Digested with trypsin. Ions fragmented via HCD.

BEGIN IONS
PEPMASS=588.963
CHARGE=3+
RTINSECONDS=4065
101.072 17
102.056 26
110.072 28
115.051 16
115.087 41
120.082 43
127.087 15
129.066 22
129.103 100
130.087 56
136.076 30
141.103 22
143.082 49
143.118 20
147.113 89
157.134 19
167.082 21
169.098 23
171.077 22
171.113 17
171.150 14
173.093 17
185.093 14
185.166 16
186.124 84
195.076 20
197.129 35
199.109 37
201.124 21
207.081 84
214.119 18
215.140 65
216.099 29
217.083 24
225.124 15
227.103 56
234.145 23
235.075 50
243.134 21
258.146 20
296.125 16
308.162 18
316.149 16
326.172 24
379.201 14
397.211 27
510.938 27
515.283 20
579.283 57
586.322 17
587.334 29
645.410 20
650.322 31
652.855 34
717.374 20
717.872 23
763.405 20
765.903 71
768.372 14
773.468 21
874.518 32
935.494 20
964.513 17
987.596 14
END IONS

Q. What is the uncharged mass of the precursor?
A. 1763.867 Da [(m/z − 1.00728) × 3].

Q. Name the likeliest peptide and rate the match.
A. M[+15.9949]SPEMGELTQTRLQK
Reliability: confident

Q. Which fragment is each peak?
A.
147.11  y1
645.41  y5
773.47  y6
874.52  y7
987.60  y8
587.33  y10 2+
652.86  y11 2+
717.37  y12 2+
765.90  y13 2+
510.94  y13 3+
235.08  b2
129.10  y1-H2O
130.09  y1-NH3
258.15  y2-NH3
171.08  b2-CH4SO
207.08  a2
101.07  Q immonium
102.06  E immonium
717.87  y12 2+ M+1